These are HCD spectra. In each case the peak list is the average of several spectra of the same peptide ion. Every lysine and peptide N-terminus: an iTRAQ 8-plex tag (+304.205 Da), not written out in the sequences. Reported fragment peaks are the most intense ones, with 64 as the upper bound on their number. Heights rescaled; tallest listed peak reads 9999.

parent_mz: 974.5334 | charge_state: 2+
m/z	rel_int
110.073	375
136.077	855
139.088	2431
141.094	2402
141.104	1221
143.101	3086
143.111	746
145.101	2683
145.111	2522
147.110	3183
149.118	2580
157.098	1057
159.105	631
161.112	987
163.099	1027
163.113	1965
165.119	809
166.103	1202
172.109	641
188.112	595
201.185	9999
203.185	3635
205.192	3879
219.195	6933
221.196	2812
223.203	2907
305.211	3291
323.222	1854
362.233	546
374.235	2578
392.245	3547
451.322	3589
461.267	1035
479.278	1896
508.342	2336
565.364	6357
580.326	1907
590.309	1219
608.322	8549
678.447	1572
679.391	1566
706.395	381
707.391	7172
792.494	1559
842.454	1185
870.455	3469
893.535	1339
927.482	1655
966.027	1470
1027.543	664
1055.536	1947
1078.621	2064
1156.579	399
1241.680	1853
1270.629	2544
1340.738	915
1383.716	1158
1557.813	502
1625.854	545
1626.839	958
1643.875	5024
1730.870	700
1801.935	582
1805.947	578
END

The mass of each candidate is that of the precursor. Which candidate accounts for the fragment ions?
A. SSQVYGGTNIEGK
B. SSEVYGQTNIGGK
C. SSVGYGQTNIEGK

SSEVYGQTNIGGK (B). In terms of matched b and y ions, the counts are 5 for A, 19 for B and 4 for C.

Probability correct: 99%
Interpreted peaks: [(136.077, "Imm-Y"), (305.211, "intact tag"), (392.245, "b1"), (451.322, "y1"), (461.267, "b2-H2O"), (479.278, "b2"), (508.342, "y2"), (565.364, "y3"), (580.326, "a3"), (590.309, "b3-H2O"), (608.322, "b3"), (678.447, "y4"), (679.391, "a4"), (707.391, "b4"), (792.494, "y5"), (842.454, "a5"), (870.455, "b5"), (893.535, "y6"), (927.482, "b6"), (966.027, "prec-NH3(2+)"), (1027.543, "a7"), (1055.536, "b7"), (1078.621, "y8"), (1156.579, "b8"), (1241.680, "y9"), (1270.629, "b9"), (1340.738, "y10"), (1383.716, "b10")]